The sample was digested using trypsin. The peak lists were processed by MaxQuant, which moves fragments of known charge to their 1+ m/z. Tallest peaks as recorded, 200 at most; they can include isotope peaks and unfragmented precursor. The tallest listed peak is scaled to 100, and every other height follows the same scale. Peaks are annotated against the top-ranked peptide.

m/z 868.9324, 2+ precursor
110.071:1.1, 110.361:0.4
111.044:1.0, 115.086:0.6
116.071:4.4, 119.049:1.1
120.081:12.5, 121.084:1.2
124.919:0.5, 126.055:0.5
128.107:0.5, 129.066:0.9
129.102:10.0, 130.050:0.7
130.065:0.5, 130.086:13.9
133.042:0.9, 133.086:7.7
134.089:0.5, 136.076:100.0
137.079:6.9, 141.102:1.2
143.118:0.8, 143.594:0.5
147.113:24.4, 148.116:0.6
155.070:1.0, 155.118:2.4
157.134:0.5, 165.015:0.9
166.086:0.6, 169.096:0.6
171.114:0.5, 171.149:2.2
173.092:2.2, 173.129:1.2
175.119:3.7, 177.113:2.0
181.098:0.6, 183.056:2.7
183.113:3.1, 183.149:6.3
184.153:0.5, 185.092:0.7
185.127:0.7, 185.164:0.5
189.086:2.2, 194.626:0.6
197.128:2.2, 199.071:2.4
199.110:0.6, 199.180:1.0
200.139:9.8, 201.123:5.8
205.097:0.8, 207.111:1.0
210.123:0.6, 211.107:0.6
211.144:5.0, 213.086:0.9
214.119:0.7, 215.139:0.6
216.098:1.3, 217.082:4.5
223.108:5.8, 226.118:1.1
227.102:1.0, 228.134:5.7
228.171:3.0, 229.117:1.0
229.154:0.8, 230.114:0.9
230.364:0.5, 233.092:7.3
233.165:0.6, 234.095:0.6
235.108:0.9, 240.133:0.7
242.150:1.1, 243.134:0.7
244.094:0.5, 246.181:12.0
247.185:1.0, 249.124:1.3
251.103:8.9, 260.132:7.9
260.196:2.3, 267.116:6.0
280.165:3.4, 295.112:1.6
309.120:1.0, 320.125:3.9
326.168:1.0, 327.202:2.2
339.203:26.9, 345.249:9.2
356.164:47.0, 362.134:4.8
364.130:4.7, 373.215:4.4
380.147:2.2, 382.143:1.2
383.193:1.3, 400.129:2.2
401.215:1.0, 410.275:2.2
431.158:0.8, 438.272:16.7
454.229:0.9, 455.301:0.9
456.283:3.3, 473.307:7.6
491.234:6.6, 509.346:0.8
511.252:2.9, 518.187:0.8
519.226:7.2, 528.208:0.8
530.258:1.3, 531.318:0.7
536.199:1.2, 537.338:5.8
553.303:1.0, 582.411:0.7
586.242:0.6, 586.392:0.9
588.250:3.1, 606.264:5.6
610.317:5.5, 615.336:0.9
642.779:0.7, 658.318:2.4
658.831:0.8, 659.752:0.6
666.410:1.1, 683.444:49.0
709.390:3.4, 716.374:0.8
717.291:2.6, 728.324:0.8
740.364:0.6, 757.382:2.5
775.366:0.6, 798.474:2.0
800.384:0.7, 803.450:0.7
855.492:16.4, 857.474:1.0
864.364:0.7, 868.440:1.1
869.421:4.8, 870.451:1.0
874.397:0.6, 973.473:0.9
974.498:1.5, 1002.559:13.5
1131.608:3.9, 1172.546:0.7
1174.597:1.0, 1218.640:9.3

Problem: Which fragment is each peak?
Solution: {"120.081": "Imm-F", "121.084": "Imm-F+i", "129.102": "y1-18", "130.086": "y1-17", "136.076": "Imm-Y", "137.079": "Imm-Y+i", "147.113": "y1", "148.116": "y1+i", "183.149": "internal-PL-28", "184.153": "internal-PL-28+i", "185.092": "internal-DP-28", "189.086": "internal-SE-28", "197.128": "a2", "199.071": "internal-SE-18", "200.139": "internal-QV-28", "205.097": "internal-FG", "207.111": "b2-18", "211.144": "internal-PL", "213.086": "internal-DP", "217.082": "internal-SE", "223.108": "internal-YS-28", "228.134": "internal-QV", "228.171": "y2-18", "229.154": "y2-17", "233.092": "internal-YS-18", "234.095": "internal-YS-18+i", "242.150": "internal-LQ", "246.181": "y2", "247.185": "y2+i", "251.103": "internal-YS", "267.116": "internal-MY-28", "295.112": "internal-MY", "320.125": "internal-FGD", "326.168": "internal-DPL", "327.202": "internal-QVV", "339.203": "internal-PLQ", "345.249": "y3", "356.164": "b3", "362.134": "internal-YSE-18", "364.130": "internal-MYS-18", "380.147": "internal-YSE", "382.143": "internal-MYS", "383.193": "internal-GDPL", "438.272": "internal-PLQV", "454.229": "internal-DPLQ", "456.283": "y4-17", "473.307": "y4", "491.234": "a4", "519.226": "b4", "537.338": "internal-PLQVV", "586.392": "y5", "588.250": "b5-18", "606.264": "b5", "683.444": "y6", "717.291": "b6-18", "798.474": "y7", "855.492": "y8", "864.364": "b7-18", "1002.559": "y9", "1131.608": "y10", "1218.640": "y11"}

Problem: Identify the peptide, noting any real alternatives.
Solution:
  [Gln->pyro-Glu]-QLMYSEFGDPLQVVK [firm, 99%]

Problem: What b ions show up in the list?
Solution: b3, b4 and b5.

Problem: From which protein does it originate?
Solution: Enoyl-[acyl-carrier-protein] reductase, mitochondrial (SFRICE_001181, A0A2H1VVN0, Spodoptera frugiperda), residues 667 to 681; the same sequence is also encoded elsewhere (other genes: 1).